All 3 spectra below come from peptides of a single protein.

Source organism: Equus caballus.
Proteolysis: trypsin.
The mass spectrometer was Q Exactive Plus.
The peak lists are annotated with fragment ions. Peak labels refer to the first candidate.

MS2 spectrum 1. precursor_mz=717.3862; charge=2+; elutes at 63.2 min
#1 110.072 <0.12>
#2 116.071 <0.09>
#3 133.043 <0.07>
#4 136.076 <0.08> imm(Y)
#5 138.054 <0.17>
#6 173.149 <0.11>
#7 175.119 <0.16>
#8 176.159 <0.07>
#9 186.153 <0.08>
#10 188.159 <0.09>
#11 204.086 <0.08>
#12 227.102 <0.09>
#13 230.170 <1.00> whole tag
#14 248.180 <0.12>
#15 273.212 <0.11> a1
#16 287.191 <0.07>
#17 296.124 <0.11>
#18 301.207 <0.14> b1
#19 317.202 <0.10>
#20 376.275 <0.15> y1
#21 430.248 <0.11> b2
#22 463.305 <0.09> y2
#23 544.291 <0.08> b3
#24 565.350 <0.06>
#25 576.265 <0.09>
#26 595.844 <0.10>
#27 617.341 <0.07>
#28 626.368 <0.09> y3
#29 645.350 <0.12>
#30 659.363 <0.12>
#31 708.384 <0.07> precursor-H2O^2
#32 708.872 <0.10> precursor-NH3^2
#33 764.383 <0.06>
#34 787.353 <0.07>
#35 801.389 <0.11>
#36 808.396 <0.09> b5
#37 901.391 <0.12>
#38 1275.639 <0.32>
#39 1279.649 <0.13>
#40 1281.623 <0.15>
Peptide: [+229.1629]-AENTYYSK[+229.1629] - secure

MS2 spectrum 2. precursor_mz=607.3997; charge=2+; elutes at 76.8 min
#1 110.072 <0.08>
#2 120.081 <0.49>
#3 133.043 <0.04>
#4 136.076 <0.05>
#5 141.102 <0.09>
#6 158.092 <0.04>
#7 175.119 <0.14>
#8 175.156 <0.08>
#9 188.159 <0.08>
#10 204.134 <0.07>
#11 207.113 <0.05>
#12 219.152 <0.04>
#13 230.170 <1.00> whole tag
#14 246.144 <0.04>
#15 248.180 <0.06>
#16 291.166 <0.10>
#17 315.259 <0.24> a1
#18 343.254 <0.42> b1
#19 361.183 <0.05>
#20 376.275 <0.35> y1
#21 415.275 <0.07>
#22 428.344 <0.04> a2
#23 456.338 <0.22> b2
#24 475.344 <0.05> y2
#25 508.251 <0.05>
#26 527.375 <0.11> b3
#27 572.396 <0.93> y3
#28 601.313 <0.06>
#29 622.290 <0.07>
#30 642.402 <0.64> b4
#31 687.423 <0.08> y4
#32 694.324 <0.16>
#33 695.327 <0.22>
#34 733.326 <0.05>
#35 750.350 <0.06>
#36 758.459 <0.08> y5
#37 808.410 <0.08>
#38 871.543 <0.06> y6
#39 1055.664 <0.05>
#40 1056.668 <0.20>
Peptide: [+229.1629]-LLADPVK[+229.1629] - secure

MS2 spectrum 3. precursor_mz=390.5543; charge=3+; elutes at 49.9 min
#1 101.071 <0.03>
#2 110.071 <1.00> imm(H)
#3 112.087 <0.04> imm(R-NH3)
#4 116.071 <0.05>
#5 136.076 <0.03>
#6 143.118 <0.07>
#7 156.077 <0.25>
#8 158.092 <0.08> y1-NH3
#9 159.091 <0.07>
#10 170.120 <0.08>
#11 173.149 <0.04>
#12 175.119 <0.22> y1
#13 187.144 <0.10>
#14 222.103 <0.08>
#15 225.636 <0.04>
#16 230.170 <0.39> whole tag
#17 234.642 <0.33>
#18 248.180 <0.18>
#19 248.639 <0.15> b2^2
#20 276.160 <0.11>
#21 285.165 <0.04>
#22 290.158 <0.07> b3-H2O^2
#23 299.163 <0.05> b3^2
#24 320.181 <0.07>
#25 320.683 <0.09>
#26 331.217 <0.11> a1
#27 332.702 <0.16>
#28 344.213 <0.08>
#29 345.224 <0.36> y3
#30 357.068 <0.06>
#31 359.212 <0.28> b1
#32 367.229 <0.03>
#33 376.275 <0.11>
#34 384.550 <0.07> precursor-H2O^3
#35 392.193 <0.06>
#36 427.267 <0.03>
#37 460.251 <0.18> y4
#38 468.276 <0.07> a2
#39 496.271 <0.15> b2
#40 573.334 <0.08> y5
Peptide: [+229.1629]-EHTIDGIR - secure

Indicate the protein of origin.
Carbonic anhydrase (CA6, B7X749).

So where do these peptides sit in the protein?
EHTIDGIR (123-130), AENTYYSK (170-177), LLADPVK (230-236).

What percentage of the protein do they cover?
7% coverage, from 23 of 319 residues.